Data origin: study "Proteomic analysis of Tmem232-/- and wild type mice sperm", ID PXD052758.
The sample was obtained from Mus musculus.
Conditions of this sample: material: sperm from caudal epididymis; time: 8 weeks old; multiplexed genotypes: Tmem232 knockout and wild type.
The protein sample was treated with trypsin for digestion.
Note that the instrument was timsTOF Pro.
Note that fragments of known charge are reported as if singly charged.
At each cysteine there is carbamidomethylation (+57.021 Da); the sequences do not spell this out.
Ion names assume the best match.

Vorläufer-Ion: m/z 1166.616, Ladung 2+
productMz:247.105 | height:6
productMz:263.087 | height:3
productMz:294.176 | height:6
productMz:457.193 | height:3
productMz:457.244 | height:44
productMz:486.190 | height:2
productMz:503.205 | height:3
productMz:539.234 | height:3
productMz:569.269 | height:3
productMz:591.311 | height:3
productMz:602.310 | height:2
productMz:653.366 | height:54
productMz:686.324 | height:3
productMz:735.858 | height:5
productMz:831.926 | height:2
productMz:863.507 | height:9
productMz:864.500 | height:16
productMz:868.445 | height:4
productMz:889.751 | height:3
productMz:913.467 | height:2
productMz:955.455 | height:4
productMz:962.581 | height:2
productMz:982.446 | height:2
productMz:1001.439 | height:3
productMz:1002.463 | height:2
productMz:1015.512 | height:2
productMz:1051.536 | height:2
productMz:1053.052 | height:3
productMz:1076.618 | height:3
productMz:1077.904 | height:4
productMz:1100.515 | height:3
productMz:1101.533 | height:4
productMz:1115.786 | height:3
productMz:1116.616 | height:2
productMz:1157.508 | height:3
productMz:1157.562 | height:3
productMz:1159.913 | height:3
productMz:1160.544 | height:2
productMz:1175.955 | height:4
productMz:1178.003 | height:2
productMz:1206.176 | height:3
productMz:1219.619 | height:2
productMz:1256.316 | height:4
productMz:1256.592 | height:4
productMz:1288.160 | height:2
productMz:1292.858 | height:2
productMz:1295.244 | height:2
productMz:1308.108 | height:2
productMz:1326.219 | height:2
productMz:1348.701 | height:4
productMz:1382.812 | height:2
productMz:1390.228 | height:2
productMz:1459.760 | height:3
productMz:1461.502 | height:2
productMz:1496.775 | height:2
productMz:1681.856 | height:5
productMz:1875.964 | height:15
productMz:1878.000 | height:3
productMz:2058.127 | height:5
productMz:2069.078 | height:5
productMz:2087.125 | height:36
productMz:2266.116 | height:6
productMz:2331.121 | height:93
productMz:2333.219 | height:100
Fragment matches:
* 457.244 = y4
* 653.366 = y6
* 863.507 = y8
* 962.581 = y9
* 1076.618 = y10
* 503.205 = b4
* 1001.439 = b9
* 1100.515 = b10
* 1157.562 = b11
* 1256.592 = b12
* 1875.964 = b18
* 831.926 = b16-NH3(2+)
* 2069.078 = b20-NH3
Candidates:
1. YAHMVDVGQVGVNVPIPVPLPM | 0.90
Elemental formula: C107H170N26O28S2
Intensity explained: 28%
Cleavages seen: 9 of 21
Observed mass: 2331.217 Da
Order not fixed by the main ion series: Y1-M4, V5-Q9, P15-I16, P17-V18, P19-M22